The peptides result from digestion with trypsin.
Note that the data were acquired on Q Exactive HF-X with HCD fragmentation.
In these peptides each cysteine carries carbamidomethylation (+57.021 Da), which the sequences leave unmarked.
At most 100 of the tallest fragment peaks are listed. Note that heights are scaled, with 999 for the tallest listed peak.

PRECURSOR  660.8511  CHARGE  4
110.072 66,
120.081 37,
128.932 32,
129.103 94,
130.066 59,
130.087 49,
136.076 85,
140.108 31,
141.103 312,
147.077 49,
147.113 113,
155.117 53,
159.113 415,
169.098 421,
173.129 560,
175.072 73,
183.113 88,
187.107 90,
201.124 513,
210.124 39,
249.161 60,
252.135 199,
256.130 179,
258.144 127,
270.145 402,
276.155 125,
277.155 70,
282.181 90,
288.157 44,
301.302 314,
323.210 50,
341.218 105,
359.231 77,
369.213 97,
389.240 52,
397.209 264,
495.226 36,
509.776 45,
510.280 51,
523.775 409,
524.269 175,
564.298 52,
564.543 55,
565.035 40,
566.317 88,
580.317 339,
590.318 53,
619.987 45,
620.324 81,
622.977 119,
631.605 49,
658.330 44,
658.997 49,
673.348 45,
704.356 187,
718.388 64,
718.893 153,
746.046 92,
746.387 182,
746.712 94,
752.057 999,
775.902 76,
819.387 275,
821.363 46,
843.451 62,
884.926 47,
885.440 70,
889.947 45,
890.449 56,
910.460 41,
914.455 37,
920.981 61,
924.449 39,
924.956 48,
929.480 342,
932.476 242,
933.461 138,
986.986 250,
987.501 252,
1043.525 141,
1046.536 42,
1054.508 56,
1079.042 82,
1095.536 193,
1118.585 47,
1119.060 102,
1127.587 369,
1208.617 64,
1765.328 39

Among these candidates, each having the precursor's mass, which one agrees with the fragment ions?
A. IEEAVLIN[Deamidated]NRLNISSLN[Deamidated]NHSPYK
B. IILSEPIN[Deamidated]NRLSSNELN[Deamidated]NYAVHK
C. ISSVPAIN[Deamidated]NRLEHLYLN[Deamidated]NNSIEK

Choose C, ISSVPAIN[Deamidated]NRLEHLYLN[Deamidated]NNSIEK. The b and y ions that match come to 1 for A, 1 for B and 20 for C.

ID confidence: 90%
Explained peaks: 110.07 [Imm-H], 129.10 [y1-H2O], 130.07 [y2-NH3^2], 130.09 [y1-NH3], 136.08 [Imm-Y], 141.10 [internal-PA-CO], 147.08 [internal-SS-CO], 147.11 [y1], 159.11 [internal-SV-CO], 169.10 [internal-PA], 173.13 [a2], 175.07 [internal-SS], 183.11 [b2-H2O], 187.11 [internal-SV], 201.12 [b2], 249.16 [internal-LY-CO], 258.14 [y2-H2O], 270.15 [b3-H2O], 276.16 [y2], 277.16 [internal-LY], 282.18 [internal-PAI], 288.16 [b3], 369.21 [b4-H2O], 389.24 [y3], 397.21 [internal-PAIN[Deamidated]], 590.32 [y5], 619.99 [y15^3], 620.32 [y15^3 iso1], 658.33 [y16^3], 673.35 [y11^2], 704.36 [y6], 752.06 [y19^3], 819.39 [y7], 914.46 [y8-H2O], 929.48 [y15^2], 932.48 [y8], 986.99 [y16^2], 1043.53 [y17^2], 1079.04 [y18^2], 1095.54 [y9], 1118.59 [y19-H2O^2], 1119.06 [y19-NH3^2], 1127.59 [y19^2], 1208.62 [y10]